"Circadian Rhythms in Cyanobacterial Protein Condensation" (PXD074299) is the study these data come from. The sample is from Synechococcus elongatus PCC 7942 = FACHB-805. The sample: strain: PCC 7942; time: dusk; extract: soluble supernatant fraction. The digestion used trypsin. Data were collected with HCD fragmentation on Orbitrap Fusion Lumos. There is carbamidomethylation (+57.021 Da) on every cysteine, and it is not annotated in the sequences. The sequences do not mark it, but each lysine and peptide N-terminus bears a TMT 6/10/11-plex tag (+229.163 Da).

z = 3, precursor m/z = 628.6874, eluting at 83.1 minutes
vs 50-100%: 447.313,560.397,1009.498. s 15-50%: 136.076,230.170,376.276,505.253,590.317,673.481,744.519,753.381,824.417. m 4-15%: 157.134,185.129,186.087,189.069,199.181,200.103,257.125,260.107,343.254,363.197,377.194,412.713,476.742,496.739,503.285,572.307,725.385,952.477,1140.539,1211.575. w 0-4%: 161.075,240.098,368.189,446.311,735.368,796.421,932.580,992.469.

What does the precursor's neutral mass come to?
1883.040 Da, from (m/z − 1.00728) × 3.

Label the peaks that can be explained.
376.28 -> y1 +K, 447.31 -> y2 +A, 560.40 -> y3 +L, 673.48 -> y4 +L, 744.52 -> y5 +A, 932.58 -> y7 +GM, 343.25 -> b1 +I, 503.29 -> b2 +C, 590.32 -> b3 +S, 753.38 -> b4 +Y, 824.42 -> b5 +A, 952.48 -> b6 +Q, 1009.50 -> b7 +G, 1140.54 -> b8 +M, 1211.58 -> b9 +A, 572.31 -> b3-18, 735.37 -> b4-18, 992.47 -> b7-17, 725.39 -> a4, 796.42 -> a5, 157.13 -> int. AL-28, 161.08 -> int. GM-28, 185.13 -> int. AL, 186.09 -> int. QG, 189.07 -> int. GM, 200.10 -> int. AQ, 257.13 -> int. AQG, 260.11 -> int. GMA, 136.08 -> Imm-Y, 230.17 -> intact tag

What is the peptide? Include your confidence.
ICSYAQGMALLAK [very high, 99%]

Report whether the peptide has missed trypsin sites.
There are none.

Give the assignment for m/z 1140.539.
m/z 1140.539 corresponds to b8, i.e. the first 8 residues (ICSYAQGM), charge 1+.